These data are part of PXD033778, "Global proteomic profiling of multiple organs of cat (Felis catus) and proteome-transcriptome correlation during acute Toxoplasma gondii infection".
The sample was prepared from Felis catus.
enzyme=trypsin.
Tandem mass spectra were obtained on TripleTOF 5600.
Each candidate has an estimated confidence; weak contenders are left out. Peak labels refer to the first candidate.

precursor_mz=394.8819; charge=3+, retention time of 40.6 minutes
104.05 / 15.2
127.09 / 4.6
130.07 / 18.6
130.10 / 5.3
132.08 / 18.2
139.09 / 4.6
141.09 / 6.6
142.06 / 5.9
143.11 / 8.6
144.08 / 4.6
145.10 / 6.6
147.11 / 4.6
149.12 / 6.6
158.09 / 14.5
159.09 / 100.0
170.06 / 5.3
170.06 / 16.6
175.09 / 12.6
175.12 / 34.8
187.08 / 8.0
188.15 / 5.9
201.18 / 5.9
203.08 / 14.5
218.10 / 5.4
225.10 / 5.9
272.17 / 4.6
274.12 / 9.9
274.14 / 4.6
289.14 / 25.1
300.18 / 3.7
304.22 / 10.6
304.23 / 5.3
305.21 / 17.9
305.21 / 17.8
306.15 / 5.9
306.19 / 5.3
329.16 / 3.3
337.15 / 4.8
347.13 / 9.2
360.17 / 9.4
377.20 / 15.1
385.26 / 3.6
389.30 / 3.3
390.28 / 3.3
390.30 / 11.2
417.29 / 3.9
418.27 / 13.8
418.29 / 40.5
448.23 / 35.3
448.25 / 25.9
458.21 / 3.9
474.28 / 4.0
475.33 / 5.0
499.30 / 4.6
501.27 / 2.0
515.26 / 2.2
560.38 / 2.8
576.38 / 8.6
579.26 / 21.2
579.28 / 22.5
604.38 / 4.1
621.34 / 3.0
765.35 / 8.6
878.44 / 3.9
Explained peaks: y1 (175.12); y3 (377.20); y4 (448.23); y5 (579.28); y6 (765.35); b1 (418.29); b2 (604.38); y1-NH3 (158.09); y2-NH3 (289.14); y3-NH3 (360.17); a1 (390.30); a2 (576.38); int. MA-CO (175.09); int. MA (203.08); int. MAA (274.12); immonium M (104.05); immonium W (159.09); cleaved tag (305.21)
Call: [+304.2054]-LWMAAMR
Conf.: 98%
Molecular formula: C46[13C]7H87N14[15N]O11S2 | Calculated mass: 1181.6356 Da | Explained intensity: 55% | Cleavages seen: 5 of 6 | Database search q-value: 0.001 | Neutral mass: 1181.624 Da | Stretches of unproven order: A5-M6